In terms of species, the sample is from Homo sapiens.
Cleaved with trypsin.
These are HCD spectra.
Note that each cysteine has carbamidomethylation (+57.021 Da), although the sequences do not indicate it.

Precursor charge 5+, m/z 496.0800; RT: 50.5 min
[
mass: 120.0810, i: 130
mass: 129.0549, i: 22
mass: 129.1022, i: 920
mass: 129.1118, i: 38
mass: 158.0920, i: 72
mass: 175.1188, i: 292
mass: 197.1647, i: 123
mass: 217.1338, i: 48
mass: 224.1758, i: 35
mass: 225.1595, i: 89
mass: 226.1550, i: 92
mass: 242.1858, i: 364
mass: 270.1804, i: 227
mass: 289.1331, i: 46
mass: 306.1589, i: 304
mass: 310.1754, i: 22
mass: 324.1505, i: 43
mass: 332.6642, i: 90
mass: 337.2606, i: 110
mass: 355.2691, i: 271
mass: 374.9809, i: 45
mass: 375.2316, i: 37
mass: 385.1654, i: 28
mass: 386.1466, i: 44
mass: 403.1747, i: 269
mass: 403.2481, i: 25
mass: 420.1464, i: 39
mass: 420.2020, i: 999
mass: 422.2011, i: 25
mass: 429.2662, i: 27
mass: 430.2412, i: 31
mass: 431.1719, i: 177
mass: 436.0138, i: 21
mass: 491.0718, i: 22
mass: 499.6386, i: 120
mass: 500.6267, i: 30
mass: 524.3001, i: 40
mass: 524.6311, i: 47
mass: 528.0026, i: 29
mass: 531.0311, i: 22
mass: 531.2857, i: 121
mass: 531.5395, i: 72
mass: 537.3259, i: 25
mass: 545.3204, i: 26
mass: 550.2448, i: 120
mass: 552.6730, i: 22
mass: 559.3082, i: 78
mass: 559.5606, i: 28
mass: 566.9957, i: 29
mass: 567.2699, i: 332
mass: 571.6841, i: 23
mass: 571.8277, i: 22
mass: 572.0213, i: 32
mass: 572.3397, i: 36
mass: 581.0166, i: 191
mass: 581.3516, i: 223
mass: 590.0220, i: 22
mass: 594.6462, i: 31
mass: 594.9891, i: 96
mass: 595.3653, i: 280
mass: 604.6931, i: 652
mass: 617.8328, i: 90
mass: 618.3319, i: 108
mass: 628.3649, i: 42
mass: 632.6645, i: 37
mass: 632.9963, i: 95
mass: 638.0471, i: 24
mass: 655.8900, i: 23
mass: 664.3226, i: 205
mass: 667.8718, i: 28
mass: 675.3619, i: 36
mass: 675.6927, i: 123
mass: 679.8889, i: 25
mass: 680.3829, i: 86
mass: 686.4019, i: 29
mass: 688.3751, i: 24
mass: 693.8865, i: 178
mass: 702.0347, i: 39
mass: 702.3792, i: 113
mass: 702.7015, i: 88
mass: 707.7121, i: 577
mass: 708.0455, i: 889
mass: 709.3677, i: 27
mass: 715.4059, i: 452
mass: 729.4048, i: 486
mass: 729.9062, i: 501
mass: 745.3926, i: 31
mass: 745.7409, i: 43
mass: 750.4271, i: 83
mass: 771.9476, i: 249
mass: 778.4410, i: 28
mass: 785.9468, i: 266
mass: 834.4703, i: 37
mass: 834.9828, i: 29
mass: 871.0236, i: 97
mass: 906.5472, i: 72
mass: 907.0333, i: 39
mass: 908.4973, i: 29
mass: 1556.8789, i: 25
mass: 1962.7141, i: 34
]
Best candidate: LKLPKDRQYVVRLMAPFNMR as its M+1 isotope (prob. 0.75); or LKLPKDRQ[+0.9840]YVVRLMAPFNMR (prob. 0.15)
Source protein: Splicing factor YJU2 (YJU2, Q9BW85)
Protein positions: 23-42
Measured neutral mass: 2475.364 Da (M+1 peak)
Assignments for the leading candidate: 120.08 -> immonium F; 129.11 -> immonium R; 158.09 -> y1-NH3+; 175.12 -> y1+; 224.18 -> b2-H2O+; 225.16 -> b2-NH3+; 226.16 -> internal PK; 242.19 -> b2+; 289.13 -> y2-NH3+; 306.16 -> y2+; 324.15 -> y5-NH3++; 332.66 -> y5++; 337.26 -> b3-H2O+; 355.27 -> b3+; 403.17 -> y3-NH3+; 420.20 -> y3+; 499.64 -> b12+++; 537.33 -> b13+++; 550.24 -> y4-NH3+; 567.27 -> y4+; 581.02 -> b14+++; 581.35 -> b14+++ 13C; 604.69 -> b15+++; 617.83 -> y10++; 618.33 -> y10++ 13C; 632.66 -> y15+++; 633.00 -> y15+++ 13C; 664.32 -> y5+; 675.36 -> y16+++; 675.69 -> y16+++ 13C; 707.71 -> y17+++; 708.05 -> y17+++ 13C; 871.02 -> b14++; 906.55 -> b15++